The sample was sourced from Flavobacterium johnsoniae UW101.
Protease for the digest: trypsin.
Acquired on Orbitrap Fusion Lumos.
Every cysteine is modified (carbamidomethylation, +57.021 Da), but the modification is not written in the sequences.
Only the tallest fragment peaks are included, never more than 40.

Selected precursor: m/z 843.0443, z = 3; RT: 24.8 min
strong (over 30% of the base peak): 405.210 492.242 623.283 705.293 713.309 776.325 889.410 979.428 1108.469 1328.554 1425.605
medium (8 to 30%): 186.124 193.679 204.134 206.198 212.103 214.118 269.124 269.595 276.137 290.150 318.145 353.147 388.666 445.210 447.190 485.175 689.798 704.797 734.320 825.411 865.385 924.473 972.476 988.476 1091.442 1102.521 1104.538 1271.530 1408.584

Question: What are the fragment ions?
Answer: {"204.134": "y2", "405.210": "y5", "492.242": "y6", "623.283": "y7", "865.385": "y9", "979.428": "y10", "1108.469": "y11", "1271.530": "y12", "1328.554": "y13", "1425.605": "y14", "713.309": "y14^2+", "276.137": "b2", "705.293": "b6", "353.147": "b6^2+", "776.325": "b7", "388.666": "b7^2+", "889.410": "b8", "445.210": "b8^2+", "988.476": "b9", "1102.521": "b10", "186.124": "y2-18", "734.320": "y8-17", "1091.442": "y11-17", "1408.584": "y14-17", "704.797": "y14-17^2+", "825.411": "b8-64", "924.473": "b9-64", "212.103": "internal NP", "214.118": "internal VN", "269.124": "internal NPG", "318.145": "internal PGY", "447.190": "internal PGYE"}

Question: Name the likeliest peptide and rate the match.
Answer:
1. M(ox)KEDGQAIVNPGYENNQMSGGSGK (confidence 99%)

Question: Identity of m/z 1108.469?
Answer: The ion at m/z 1108.469 is y11, corresponding to the last 11 residues (ENNQMSGGSGK), charge 1+.

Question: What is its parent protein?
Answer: YD repeat protein (Fjoh_0606, A5FMC0), residues 3588 to 3611.

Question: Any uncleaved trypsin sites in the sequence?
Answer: No cut occurred after K2, so the count is 1.

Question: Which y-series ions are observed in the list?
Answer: y2, y5, y6, y7, y9, y10, y11, y12, y13 and y14.